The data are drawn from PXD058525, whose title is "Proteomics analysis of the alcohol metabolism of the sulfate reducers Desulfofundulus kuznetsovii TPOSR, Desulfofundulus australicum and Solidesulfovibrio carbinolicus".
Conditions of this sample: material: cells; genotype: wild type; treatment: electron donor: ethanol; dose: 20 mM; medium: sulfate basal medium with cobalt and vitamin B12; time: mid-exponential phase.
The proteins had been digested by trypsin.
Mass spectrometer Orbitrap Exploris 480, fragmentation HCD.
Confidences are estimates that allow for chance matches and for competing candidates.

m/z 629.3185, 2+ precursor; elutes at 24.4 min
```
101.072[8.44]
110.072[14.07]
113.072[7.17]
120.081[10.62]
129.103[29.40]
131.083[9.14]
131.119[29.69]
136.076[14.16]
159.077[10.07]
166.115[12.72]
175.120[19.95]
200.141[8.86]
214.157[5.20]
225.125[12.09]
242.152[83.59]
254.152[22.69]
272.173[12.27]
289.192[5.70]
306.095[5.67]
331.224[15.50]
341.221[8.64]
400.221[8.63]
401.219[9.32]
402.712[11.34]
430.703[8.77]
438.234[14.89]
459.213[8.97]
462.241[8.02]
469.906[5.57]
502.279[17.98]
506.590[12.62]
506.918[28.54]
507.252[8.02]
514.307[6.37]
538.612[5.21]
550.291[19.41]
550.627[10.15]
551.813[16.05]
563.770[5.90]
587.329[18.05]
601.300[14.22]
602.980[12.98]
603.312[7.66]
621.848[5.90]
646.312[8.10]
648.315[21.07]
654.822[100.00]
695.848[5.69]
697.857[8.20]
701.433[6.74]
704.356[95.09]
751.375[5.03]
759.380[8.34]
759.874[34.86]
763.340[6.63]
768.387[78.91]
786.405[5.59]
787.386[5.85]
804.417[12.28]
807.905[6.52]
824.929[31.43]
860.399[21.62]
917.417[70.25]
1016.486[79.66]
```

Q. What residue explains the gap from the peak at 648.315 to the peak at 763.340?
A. The interval measures 115.025 and matches aspartate (D), residue mass 115.027.

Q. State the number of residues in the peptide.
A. 11 residues in total.

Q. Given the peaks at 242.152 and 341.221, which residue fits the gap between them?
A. gap=99.069; residue=valine (V); residue mass=99.068

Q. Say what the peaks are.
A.
mz,ion
175.120,y1 +R
648.315,y5
763.340,y6 +D
860.399,y7 +P
430.703,y7²⁺
917.417,y8 +G
459.213,y8²⁺
1016.486,y9 +V
242.152,b2 +LQ
341.221,b3 +V
563.770,y10-H2O²⁺
225.125,b2-NH3
214.157,a2
254.152,internal VGP
101.072,imm(Q)

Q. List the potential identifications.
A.
* LQVGPDWSAER	99%

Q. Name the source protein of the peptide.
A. Polysaccharide deacetylase (C3Y92_16265, A0A4P6HNA0, Solidesulfovibrio carbinolicus), residues 280 to 290.

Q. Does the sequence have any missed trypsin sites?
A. It has none.

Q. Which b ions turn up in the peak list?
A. b2 and b3.

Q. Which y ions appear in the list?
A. y1, y5, y6, y7, y8 and y9.